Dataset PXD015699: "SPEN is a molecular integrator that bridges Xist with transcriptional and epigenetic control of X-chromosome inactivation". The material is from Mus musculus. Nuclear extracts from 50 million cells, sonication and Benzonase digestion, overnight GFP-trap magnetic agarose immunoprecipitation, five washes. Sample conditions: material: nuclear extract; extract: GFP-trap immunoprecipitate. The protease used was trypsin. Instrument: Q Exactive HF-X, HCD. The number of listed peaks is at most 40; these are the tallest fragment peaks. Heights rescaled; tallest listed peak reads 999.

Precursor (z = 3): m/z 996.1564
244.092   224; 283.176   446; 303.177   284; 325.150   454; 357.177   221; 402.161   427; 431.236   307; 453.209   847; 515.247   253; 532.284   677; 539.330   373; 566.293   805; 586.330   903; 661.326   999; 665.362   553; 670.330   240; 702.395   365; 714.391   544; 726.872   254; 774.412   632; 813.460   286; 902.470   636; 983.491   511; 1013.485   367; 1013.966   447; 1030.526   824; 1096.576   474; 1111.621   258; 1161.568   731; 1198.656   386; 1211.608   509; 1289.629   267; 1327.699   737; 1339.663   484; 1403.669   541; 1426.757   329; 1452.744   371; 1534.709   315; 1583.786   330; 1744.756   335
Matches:
  NIERINNEIDQLMNQMQQIETQQR | firm
PTMs: none
Precursor mass error: +2.6 ppm
Share of listed intensity explained: 52%
Backbone bonds with an ion: 16 of 23
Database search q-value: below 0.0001
Protein match: Structural maintenance of chromosomes protein 3 (Smc3, Q9CW03)
Residues: 703-726
Species: Mus musculus
Neutral mass: 2985.447 Da
Peak annotations:
- 303.177: y2+
- 431.236: y3+
- 532.284: y4+
- 661.326: y5+
- 774.412: y6+
- 902.470: y7+
- 1030.526: y8+
- 1161.568: y9+
- 1289.629: y10+
- 1403.669: y11+
- 1534.709: y12+
- 357.177: b3+
- 983.491: b8+
- 1096.576: b9+
- 1211.608: b10+
- 1339.663: b11+
- 670.330: b11++
- 1452.744: b12+
- 726.872: b12++
- 1583.786: b13+
- 244.092: internal NE